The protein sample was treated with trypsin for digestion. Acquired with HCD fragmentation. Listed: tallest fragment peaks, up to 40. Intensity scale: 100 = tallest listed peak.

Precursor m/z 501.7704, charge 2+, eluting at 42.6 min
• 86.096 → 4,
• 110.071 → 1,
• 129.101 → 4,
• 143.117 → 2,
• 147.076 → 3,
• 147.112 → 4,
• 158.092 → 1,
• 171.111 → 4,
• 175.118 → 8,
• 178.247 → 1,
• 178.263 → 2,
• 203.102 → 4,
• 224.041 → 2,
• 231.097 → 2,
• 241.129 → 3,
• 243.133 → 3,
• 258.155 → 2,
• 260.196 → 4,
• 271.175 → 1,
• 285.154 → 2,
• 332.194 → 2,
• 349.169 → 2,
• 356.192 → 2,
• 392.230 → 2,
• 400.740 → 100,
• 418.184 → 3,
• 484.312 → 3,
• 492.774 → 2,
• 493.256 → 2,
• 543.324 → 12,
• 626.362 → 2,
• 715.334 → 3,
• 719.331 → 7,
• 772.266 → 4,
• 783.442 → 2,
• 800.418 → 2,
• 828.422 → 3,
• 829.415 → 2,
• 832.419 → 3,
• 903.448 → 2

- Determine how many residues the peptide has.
  Length: 9 residues.

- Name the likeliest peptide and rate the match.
  SDTRPSALR
P(correct): 90%

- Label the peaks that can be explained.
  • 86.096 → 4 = imm. L/I,
• 110.071 → 1 = n/a,
• 129.101 → 4 = n/a,
• 143.117 → 2 = n/a,
• 147.076 → 3 = n/a,
• 147.112 → 4 = n/a,
• 158.092 → 1 = y1-NH3,
• 171.111 → 4 = n/a,
• 175.118 → 8 = y1,
• 178.247 → 1 = n/a,
• 178.263 → 2 = n/a,
• 203.102 → 4 = n/a,
• 224.041 → 2 = n/a,
• 231.097 → 2 = n/a,
• 241.129 → 3 = n/a,
• 243.133 → 3 = n/a,
• 258.155 → 2 = internal TR,
• 260.196 → 4 = n/a,
• 271.175 → 1 = y2-NH3,
• 285.154 → 2 = n/a,
• 332.194 → 2 = n/a,
• 349.169 → 2 = b7-H2O++,
• 356.192 → 2 = n/a,
• 392.230 → 2 = y7-NH3++,
• 400.740 → 100 = y7++,
• 418.184 → 3 = n/a,
• 484.312 → 3 = n/a,
• 492.774 → 2 = n/a,
• 493.256 → 2 = p-NH3++,
• 543.324 → 12 = y5,
• 626.362 → 2 = n/a,
• 715.334 → 3 = b7,
• 719.331 → 7 = n/a,
• 772.266 → 4 = n/a,
• 783.442 → 2 = y7-NH3,
• 800.418 → 2 = n/a,
• 828.422 → 3 = b8,
• 829.415 → 2 = n/a,
• 832.419 → 3 = n/a,
• 903.448 → 2 = n/a

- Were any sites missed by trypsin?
  Missed sites: 0.

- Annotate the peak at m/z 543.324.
  Ion: y5. m/z: 543.324. Corresponds to the last 5 residues (PSALR), charge 1+.

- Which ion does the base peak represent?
  That's y7++ at m/z 400.740, in other words the last 7 residues (TRPSALR), charge 2+.

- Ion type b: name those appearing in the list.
  b7 and b8.